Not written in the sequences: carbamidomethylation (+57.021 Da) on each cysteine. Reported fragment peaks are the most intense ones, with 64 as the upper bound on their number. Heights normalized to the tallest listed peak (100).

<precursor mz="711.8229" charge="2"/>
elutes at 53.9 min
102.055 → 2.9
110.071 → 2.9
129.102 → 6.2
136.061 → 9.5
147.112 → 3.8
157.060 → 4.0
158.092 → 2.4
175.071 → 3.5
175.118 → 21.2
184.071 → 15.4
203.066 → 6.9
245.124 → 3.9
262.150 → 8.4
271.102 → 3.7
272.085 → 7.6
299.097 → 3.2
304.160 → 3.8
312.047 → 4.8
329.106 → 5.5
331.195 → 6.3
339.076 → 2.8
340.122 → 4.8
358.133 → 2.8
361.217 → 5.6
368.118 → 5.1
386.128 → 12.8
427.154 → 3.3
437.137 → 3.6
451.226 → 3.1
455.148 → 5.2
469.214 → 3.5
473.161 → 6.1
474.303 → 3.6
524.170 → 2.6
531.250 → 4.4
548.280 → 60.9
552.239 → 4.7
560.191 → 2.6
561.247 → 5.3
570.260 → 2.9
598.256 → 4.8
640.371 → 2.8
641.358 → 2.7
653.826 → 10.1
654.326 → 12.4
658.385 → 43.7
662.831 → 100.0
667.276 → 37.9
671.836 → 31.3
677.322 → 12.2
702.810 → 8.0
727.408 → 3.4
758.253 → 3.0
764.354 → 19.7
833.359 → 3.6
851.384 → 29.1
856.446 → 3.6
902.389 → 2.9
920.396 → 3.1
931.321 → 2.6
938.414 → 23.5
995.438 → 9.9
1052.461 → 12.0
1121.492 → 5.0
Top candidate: (pyro)-QGSGRES(ph)PSLVSR (confidence 99%)
Modifications: cyclisation to pyroglutamate on the N-terminus and phosphorylation on S7
Molecular formula: C54H92N19O24P
Calculated mass: 1421.6300 Da
Precursor mass error: +0.9 ppm
Bond coverage: 7 of 12
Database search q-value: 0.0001
Precursor neutral mass: 1421.631 Da
Marked peaks: 175.118 is y1; 262.150 is y2; 361.217 is y3; 474.303 is y4; 658.385 is y6; 469.214 is b5; 598.256 is b6; 158.092 is y1-NH3; 245.124 is y2-NH3; 640.371 is y6-H2O; 641.358 is y6-NH3; 727.408 is y7-H3PO4; 856.446 is y8-H3PO4; 667.276 is b7-H3PO4; 931.321 is b9-H2O; 570.260 is a6; 662.831 is parent-H3PO4^2; 702.810 is parent-H2O^2; 102.055 is imm(E)

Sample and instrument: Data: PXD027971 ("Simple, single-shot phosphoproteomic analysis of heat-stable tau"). Species in the dataset: Macaca mulatta and Rattus norvegicus. Digestion of the proteins employed trypsin. MS/MS acquired on Q Exactive.